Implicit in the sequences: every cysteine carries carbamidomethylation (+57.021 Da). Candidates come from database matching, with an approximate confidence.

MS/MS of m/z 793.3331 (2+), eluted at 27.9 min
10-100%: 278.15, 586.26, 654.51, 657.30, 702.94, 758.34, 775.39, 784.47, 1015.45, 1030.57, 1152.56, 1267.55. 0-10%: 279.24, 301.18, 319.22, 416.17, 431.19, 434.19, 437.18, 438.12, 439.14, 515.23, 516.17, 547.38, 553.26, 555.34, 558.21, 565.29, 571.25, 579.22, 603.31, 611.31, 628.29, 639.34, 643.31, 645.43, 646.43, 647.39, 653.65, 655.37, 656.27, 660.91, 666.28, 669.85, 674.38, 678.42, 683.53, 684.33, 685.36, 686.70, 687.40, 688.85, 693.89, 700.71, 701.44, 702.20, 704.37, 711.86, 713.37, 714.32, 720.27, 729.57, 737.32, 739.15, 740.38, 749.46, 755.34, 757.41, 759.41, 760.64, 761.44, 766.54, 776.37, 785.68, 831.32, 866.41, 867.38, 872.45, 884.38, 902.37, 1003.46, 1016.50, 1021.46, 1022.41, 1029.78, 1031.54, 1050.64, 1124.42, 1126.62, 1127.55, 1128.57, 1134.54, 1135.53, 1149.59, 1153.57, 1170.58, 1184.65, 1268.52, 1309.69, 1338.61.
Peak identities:
ion	m/z
y2	319.22
y4	571.25
y6	755.34
y8	1021.46
y11 2+	669.85
b5	565.29
b6	702.20
b7	831.32
b8	902.37
b9	1015.45
b11	1267.55
b12 2+	702.94
y4-H2O	553.26
y6-H2O	737.32
y7-H2O	866.41
y8-H2O	1003.46
b4-H2O or y3-H2O	416.17
y9 or b10	1152.56
precursor-H2O 2+	784.47
b9 M+1	1016.50
y8 M+1	1022.41
b11 M+1	1268.52
Match: SCSVMHEALHN[Deamidated]HY
Est. probability: 85%
Also possible: anything else 15%
Elemental formula: C66H96N20O22S2
Calculated monoisotopic mass: 1584.6449 Da
Cleavages seen: 8 of 12
Order taken from the database: S1-C2, S3-M5, H10-N11

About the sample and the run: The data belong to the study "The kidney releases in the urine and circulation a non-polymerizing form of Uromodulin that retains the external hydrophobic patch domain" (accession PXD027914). Sample species: Homo sapiens. Sample conditions: method: Orbitrap Fusion Lumos, chymotrypsin digest, CID. The protease used was chymotrypsin. Ion dissociation was performed by CID. Expect fragment mass errors of up to 0.5 m/z.